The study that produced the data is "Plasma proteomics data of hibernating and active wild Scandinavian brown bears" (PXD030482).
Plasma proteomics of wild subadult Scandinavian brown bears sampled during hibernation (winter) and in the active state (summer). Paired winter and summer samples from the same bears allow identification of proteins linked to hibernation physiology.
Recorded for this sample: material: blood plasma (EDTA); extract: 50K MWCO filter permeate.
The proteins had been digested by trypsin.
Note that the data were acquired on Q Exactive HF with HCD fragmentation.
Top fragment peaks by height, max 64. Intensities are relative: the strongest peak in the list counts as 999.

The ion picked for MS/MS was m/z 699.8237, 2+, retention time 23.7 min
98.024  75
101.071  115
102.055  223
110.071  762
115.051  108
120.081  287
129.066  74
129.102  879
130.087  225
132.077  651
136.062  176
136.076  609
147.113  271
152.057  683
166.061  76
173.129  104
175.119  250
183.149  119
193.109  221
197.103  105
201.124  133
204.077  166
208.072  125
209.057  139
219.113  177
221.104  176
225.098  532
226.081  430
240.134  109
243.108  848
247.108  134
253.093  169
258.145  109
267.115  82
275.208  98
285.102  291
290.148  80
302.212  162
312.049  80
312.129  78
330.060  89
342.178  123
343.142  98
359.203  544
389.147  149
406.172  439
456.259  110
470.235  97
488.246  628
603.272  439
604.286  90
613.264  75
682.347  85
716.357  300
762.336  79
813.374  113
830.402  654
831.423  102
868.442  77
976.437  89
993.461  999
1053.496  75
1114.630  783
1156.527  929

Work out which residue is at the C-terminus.
Arginine, written R.

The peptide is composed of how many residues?
Residue count: 11.

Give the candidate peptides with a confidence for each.
1. NQYYNIDEPSR (90%)

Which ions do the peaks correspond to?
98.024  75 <?>
101.071  115 <imm Q>
102.055  223 <imm E>
110.071  762 <?>
115.051  108 <?>
120.081  287 <?>
129.066  74 <?>
129.102  879 <?>
130.087  225 <?>
132.077  651 <?>
136.062  176 <?>
136.076  609 <imm Y>
147.113  271 <?>
152.057  683 <?>
166.061  76 <?>
173.129  104 <?>
175.119  250 <y1>
183.149  119 <?>
193.109  221 <?>
197.103  105 <?>
201.124  133 <?>
204.077  166 <?>
208.072  125 <?>
209.057  139 <?>
219.113  177 <?>
221.104  176 <?>
225.098  532 <b2-18>
226.081  430 <b2-17>
240.134  109 <?>
243.108  848 <b2>
247.108  134 <?>
253.093  169 <?>
258.145  109 <?>
267.115  82 <?>
275.208  98 <?>
285.102  291 <?>
290.148  80 <?>
302.212  162 <?>
312.049  80 <?>
312.129  78 <?>
330.060  89 <?>
342.178  123 <y3-17>
343.142  98 <?>
359.203  544 <y3>
389.147  149 <b3-17>
406.172  439 <b3>
456.259  110 <?>
470.235  97 <y4-18>
488.246  628 <y4>
603.272  439 <y5>
604.286  90 <?>
613.264  75 <?>
682.347  85 <?>
716.357  300 <y6>
762.336  79 <?>
813.374  113 <y7-17>
830.402  654 <y7>
831.423  102 <?>
868.442  77 <?>
976.437  89 <y8-17>
993.461  999 <y8>
1053.496  75 <?>
1114.630  783 <?>
1156.527  929 <y9>